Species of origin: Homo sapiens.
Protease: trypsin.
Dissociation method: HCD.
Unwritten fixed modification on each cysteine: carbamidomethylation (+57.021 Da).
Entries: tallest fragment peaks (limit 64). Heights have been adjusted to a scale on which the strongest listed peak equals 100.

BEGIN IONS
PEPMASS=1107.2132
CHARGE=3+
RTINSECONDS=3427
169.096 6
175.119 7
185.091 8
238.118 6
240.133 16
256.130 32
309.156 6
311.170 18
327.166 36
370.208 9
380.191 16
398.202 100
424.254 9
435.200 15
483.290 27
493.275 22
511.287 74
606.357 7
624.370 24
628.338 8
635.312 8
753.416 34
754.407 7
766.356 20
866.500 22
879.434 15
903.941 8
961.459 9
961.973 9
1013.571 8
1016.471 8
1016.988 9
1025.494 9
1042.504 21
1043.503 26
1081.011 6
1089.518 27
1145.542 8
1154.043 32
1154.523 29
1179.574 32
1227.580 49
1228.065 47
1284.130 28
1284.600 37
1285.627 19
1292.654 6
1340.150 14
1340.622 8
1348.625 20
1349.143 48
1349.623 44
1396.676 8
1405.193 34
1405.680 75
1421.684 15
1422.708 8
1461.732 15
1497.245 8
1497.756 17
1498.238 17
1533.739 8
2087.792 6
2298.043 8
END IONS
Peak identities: internal PA (169.096), y1 (175.119), b2 (185.091), b3-H2O (238.118), internal PAA (240.133), b3 (256.130), b4-H2O (309.156), internal PAAA (311.170), b4 (327.166), a5 (370.208), b5-H2O (380.191), b5 (398.202), internal PAAAI (424.254), y3 (435.200), a6 (483.290), b6-H2O (493.275), b6 (511.287), b7-H2O (606.357), b7 (624.370), y5 (635.312), b8 (753.416), y6 (766.356), b9 (866.500), y7 (879.434), y15 2+ (903.941), b10 (1013.571), y17-NH3 2+ (1016.471), y8-NH3 (1025.494), y8 (1042.504), y8 M+1 (1043.503), y18-NH3 2+ (1081.011), y18 2+ (1089.518), y19-NH3 2+ (1145.542), y19 2+ (1154.043), y9 (1179.574), y20 2+ (1227.580), y21 2+ (1284.130), y10 (1292.654), y22-NH3 2+ (1340.150), y22 2+ (1348.625), y23-NH3 2+ (1396.676), y23 2+ (1405.193), y11 (1421.684), y24 2+ (1461.732), y25 2+ (1497.245), y25 2+ M+1 (1497.756)
What it could be: {"SPAAAILELFEEQNGSLQELHYLMTVMER": "very strong, 99%"}
Monoisotopic mass: 3318.6264 Da
Intensity explained: 70%
Bond coverage: 20 of 28
Protein: UNC5C-like protein (UNC5CL, Q8IV45)
Residues: 452-480
Measured neutral mass: 3318.618 Da